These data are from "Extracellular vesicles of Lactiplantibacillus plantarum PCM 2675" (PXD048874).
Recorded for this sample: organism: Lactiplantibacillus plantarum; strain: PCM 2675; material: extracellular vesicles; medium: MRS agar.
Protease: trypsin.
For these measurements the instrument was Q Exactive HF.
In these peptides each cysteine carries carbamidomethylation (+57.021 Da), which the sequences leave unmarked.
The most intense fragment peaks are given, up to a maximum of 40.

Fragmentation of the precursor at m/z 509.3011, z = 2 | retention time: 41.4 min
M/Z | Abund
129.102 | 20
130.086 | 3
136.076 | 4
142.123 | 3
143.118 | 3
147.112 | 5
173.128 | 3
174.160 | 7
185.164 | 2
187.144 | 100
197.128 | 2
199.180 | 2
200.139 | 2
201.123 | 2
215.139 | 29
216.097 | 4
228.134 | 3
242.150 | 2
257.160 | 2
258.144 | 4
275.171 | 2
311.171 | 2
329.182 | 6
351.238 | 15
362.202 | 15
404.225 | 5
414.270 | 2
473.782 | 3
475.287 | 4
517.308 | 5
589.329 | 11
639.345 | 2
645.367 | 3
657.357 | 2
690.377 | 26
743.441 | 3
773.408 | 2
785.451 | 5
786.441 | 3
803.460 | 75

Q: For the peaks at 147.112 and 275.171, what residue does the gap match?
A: The observed gap, 128.059, agrees with the residue mass of glutamine (Q), 128.059.

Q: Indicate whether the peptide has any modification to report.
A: No, none.

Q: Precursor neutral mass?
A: A neutral mass of 1016.588 Da follows from (m/z − 1.00728) × 2.

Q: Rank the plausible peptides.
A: TILTNISQK
Est. probability: 0.99

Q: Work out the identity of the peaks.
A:
y1-H2O	129.102
y1-NH3	130.086
y1	147.112
int IS-CO	173.128
a2	187.144
b2-H2O	197.128
int NI-CO	200.139
int IS	201.123
b2	215.139
int TN	216.097
int NI	228.134
y2-H2O	257.160
y2-NH3	258.144
y2	275.171
int LTN-H2O	311.171
int LTN	329.182
y3	362.202
y4	475.287
y5	589.329
y6	690.377
y7-H2O	785.451
y7-NH3	786.441
y7	803.460

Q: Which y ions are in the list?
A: y1, y2, y3, y4, y5, y6 and y7.

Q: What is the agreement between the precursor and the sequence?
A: Computed m/z 509.3006, giving +1.0 ppm error.